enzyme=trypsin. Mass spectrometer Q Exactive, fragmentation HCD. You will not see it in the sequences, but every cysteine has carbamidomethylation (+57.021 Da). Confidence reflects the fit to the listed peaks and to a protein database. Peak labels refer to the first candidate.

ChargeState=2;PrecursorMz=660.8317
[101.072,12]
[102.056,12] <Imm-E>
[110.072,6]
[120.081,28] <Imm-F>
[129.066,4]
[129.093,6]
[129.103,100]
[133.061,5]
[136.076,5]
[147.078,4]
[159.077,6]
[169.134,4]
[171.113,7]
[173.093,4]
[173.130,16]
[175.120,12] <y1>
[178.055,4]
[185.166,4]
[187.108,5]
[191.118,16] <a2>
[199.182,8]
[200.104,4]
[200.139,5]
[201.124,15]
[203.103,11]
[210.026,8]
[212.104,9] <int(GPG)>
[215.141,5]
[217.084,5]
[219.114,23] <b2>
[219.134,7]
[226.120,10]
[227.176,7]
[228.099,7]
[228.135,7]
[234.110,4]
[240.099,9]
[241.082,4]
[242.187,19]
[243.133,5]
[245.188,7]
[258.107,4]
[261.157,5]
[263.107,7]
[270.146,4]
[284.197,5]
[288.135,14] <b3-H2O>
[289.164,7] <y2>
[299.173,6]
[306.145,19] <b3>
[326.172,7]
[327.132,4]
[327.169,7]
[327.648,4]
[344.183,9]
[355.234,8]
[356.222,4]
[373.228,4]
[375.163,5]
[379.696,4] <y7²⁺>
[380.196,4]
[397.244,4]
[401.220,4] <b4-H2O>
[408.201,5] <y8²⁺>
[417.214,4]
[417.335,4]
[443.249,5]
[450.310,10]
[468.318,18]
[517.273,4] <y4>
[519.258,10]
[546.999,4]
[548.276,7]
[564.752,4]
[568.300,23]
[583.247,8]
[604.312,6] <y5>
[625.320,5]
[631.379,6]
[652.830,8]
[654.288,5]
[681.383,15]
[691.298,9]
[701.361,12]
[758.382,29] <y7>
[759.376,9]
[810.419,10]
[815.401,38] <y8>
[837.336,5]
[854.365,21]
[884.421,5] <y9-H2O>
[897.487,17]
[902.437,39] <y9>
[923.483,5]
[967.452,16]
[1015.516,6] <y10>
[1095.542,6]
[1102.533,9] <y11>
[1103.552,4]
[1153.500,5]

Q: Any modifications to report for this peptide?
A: No modification to report.

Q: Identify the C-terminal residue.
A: Arginine, i.e. R.

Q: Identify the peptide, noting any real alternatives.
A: FASLSGPGSVENR
Est. probability: 99%

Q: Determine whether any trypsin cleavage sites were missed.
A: The peptide contains none.

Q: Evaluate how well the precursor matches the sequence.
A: From the calculated m/z, 660.8308, an error of +1.4 ppm follows.

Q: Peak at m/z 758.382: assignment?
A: The peak at m/z 758.382 is assigned to y7, which represents the last 7 residues (PGSVENR), charge 1+.

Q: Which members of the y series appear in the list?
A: y1, y2, y4, y5, y7, y8, y9, y10 and y11.